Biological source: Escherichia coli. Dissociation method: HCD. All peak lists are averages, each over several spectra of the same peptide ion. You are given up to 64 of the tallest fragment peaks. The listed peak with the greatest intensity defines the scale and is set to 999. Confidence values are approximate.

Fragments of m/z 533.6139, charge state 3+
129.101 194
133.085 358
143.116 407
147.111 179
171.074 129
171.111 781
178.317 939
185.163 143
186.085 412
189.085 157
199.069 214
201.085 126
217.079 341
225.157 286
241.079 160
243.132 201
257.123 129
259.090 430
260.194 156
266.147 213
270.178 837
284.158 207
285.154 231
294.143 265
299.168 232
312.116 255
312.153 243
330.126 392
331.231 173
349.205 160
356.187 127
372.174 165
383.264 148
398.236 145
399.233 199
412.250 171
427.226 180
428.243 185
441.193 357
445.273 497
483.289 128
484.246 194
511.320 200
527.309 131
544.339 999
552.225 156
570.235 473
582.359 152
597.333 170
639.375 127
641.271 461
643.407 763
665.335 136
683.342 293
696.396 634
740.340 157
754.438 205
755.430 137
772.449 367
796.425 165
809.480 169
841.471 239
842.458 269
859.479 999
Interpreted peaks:
147.111 y1 +K
260.194 y2 +L
331.231 y3 +A
445.273 y4 +N
544.339 y5 +V
643.407 y6 +V
772.449 y7 +E
859.479 y8 +S
199.069 b2 +E[-18.0106]S
312.153 b3 +I
441.193 b4 +E
570.235 b5 +E
641.271 b6 +A
740.340 b7 +V
129.101 y1-H2O
428.243 y4-NH3
527.309 y5-NH3
754.438 y7-H2O
841.471 y8-H2O
842.458 y8-NH3
294.143 b3-H2O
552.225 b5-H2O
171.074 a2
284.158 a3
143.116 int. AV-CO
171.111 int. AV
186.085 int. NA
189.085 int. SE-CO
201.085 int. EA
217.079 int. SE
241.079 int. EE-H2O
243.132 int. IE
259.090 int. EE
285.154 int. VNA
299.168 int. NAL
312.116 int. EEA-H2O
330.126 int. EEA
372.174 int. IEE
398.236 int. VNAL
755.430 y7-H2O isotope
First choice: E[-18.0106]SIEEAVSEVVNALK
Probability: 99%
Molecular formula: C69H115N17O26
Calculated monoisotopic mass: 1597.8199 Da
Intensity explained: 67%
Bond coverage: 13 of 14
Taxon: Escherichia coli
Residues the ladder does not order: E1-S2